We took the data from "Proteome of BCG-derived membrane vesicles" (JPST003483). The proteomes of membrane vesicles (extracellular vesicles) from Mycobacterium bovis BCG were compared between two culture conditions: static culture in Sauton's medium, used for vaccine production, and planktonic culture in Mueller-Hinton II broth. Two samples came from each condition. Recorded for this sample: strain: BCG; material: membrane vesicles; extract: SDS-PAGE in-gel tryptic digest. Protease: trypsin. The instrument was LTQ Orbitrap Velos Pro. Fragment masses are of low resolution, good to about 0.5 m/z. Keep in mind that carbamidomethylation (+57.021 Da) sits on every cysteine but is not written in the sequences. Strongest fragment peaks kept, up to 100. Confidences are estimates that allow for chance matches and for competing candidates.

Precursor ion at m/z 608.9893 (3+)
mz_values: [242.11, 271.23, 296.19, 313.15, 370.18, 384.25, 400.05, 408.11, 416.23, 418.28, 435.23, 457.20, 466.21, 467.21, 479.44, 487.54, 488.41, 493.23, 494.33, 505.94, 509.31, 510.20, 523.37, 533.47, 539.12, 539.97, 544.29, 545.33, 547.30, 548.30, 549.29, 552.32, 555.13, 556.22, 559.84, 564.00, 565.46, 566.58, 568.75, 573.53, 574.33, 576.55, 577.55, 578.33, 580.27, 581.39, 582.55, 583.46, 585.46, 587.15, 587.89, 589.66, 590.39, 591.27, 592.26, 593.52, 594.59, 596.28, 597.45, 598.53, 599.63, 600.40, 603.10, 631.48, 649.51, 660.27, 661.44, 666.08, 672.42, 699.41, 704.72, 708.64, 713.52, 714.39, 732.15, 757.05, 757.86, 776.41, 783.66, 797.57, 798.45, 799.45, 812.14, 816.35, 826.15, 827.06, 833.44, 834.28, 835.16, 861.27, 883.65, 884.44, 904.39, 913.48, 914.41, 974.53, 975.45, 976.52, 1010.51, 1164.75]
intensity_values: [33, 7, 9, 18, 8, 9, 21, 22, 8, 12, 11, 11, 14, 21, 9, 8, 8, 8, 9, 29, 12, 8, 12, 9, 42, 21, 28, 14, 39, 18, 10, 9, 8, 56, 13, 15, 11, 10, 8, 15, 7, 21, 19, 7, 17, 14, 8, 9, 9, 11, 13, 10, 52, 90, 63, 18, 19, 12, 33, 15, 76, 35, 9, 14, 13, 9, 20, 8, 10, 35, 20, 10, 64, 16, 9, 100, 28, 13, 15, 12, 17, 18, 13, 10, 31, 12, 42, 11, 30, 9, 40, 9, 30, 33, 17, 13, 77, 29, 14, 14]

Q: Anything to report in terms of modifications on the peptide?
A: Negative.

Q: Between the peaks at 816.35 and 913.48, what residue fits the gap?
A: The residue mass of proline (P) is 97.05, which matches the gap of 97.13.

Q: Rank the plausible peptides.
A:
- RRPPGPPGPPGSSGQPAGR [99%]

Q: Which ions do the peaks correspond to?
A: 757.05: y17^2+; 713.52: b15^2+; 913.48: y10; 826.15: b18^2+; 835.16: y18^2+; 505.94: y11^2+; 661.44: b6; 313.15: b2; 798.45: b8-NH3 or y9-H2O; 914.41: y10 M+1; 631.48: y14^2+; 1010.51: y11; 649.51: b14^2+; 797.57: b17^2+ or b8-H2O; 457.20: y10^2+ or b9^2+; 708.64: y16^2+; 672.42: y7; 816.35: y9; 296.19: b2-NH3; 603.10: precursor-H2O^3+; 585.46: y6

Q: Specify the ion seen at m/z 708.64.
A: At m/z 708.64 the ion is y16^2+, which denotes the last 16 residues (PGPPGPPGSSGQPAGR), charge 2+.

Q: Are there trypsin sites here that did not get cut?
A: 1, on the C-terminal side of R1.